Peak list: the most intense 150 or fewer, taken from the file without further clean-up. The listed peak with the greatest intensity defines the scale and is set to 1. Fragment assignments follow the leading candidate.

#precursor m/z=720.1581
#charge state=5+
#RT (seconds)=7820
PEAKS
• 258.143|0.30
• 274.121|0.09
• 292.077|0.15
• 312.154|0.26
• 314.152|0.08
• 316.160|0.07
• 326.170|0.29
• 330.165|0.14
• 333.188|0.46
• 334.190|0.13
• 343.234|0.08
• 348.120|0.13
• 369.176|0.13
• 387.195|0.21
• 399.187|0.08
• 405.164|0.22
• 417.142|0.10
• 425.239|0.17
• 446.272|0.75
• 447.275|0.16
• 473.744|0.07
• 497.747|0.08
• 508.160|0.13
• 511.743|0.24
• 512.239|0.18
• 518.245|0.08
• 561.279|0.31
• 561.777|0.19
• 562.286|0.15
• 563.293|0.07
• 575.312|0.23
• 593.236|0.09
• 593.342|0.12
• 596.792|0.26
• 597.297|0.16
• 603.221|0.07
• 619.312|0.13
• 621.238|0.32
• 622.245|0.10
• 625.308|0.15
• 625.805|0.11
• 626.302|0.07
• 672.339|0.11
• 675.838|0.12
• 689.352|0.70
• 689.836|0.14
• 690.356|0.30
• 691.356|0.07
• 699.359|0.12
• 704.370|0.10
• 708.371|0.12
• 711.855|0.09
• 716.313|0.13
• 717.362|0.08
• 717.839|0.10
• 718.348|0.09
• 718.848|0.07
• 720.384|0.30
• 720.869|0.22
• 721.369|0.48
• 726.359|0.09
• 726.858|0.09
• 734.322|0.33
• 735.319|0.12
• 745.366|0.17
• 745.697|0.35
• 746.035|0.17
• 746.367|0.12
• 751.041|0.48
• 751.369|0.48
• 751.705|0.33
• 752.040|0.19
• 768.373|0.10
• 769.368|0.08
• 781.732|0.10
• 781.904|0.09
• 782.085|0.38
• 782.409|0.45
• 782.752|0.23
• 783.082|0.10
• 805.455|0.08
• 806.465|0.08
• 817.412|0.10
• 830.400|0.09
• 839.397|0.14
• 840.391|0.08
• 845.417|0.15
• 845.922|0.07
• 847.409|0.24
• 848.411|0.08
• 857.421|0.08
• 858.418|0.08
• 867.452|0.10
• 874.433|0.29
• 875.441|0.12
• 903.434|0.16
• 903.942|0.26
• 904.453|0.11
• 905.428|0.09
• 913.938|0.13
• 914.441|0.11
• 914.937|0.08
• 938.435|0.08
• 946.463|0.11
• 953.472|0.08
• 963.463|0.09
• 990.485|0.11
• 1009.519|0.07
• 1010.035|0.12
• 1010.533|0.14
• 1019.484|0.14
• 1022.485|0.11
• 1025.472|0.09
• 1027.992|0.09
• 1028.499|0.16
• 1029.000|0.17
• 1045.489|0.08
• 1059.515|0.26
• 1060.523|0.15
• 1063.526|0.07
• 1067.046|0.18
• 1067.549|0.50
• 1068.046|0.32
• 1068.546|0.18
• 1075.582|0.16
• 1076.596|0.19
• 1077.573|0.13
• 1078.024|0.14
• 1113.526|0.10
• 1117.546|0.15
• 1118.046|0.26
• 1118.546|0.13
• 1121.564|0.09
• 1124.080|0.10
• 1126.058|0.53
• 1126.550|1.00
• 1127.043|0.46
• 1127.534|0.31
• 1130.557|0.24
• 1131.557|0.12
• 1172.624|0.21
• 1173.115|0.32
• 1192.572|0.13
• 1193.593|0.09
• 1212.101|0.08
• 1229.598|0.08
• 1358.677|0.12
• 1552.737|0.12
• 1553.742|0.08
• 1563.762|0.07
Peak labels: 333.188 (y3 +GTR), 446.272 (y4 +I), 575.312 (y5 +E), 689.352 (y6 +N), 817.412 (y7 +Q), 874.433 (y8 +G), 1059.515 (y10 +GQ), 1130.557 (y11 +A), 1358.677 (y13 +EV), 1552.737 (y14 +H[Carbamidomethyl]), 518.245 (y14+++), 845.417 (y15++ +H), 913.938 (y16++ +H), 963.463 (y17++ +V), 1027.992 (y18++ +E), 1126.058 (y20++ +PV), 751.041 (y20+++), 348.120 (b3 +SEM), 508.160 (b4 +C[Carbamidomethyl]), 621.238 (b5 +L), 734.322 (b6 +I), 847.409 (b7 +L), 316.160 (y3-NH3), 672.339 (y6-NH3), 857.421 (y8-NH3), 1113.526 (y11-NH3), 768.373 (y14-NH3++), 905.428 (y16-NH3++), 1019.484 (y18-NH3++), 1117.546 (y20-NH3++), 603.221 (b5-H2O), 716.313 (b6-H2O), 1045.489 (b9-H2O), 258.143 (SLG internal), 312.154 (LES-H2O internal), 326.170 (PVE internal), 330.165 (LES internal), 405.164 (MC[Carbamidomethyl]L internal), 425.239 (PVEV internal), 699.359 (PVEVHH internal), 334.190 (y3 iso1), 447.275 (y4 iso1), 622.245 (b5 iso1), 690.356 (y6 iso1), 691.356 (y6 iso2), 735.319 (b6 iso1), 751.369 (y20+++ iso1), 751.705 (y20+++ iso2), 752.040 (y20+++ iso3), 845.922 (y15++ iso1), 848.411 (b7 iso1), 858.418 (y8-NH3 iso1), 875.441 (y8 iso1), 914.441 (y16++ iso1), 914.937 (y16++ iso2), 1028.499 (y18++ iso1), 1029.000 (y18++ iso2), 1060.523 (y10 iso1), 1118.046 (y20-NH3++ iso1), 1118.546 (y20-NH3++ iso2), 1126.550 (y20++ iso1), 1127.043 (y20++ iso2), 1131.557 (y11 iso1), 1553.742 (y14 iso1)
Sequence: SEMC[Carbamidomethyl]LILESLGIPVEVHHH[Carbamidomethyl]EVAGQGQNEIGTR
How sure: low, 60%
Runners-up: SEMC[Carbamidomethyl]LILESLGIPVEVHH[Carbamidomethyl]HEVAGQGQNEIGTR (very low, 20%); SEMC[Carbamidomethyl]LILESLGIPVEVH[Carbamidomethyl]HHEVAGQGQNEIGTR (very low, 10%)
Measured neutral mass: 3595.754 Da

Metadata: Sample organism: Cupriavidus metallidurans CH34. The sample: medium: Tris-buffered mineral salt medium with sodium gluconate. The protein sample was treated with trypsin for digestion. Mass spectrometer Orbitrap Exploris 480, fragmentation HCD.